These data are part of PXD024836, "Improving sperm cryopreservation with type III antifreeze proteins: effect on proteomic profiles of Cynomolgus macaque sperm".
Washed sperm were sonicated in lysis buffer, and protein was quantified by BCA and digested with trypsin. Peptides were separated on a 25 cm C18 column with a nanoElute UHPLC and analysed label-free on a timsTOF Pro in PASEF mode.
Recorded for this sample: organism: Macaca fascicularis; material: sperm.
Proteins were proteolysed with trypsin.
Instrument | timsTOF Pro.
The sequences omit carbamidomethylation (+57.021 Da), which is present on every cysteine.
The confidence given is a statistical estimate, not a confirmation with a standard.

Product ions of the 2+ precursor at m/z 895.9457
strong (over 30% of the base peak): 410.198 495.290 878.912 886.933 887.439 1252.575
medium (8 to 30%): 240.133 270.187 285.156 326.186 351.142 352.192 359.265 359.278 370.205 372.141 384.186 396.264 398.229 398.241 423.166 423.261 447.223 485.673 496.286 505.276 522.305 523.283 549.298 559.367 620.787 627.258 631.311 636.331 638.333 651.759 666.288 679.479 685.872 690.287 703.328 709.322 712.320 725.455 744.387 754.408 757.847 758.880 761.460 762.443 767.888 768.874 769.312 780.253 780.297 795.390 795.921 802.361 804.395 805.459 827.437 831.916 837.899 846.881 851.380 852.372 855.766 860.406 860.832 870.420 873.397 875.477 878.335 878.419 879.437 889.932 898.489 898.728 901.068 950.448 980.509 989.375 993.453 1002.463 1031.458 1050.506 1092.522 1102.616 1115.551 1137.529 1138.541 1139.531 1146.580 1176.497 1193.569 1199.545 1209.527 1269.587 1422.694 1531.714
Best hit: QQLGLNSTCDDSILVK
How sure: low, 50%
Fragment assignments:
887.44  precursor-17^2
886.93  precursor-18^2
410.20  b4-17
522.31  b5-18
767.89  y14^2
758.88  y14-18^2
831.92  y15^2
285.16  GLN internal
1002.46  b9
523.28  b5-17
359.27  y3
636.33  b6-18
352.19  b3-18
370.21  b3
1138.54  y10 13C
1137.53  y10
1050.51  y9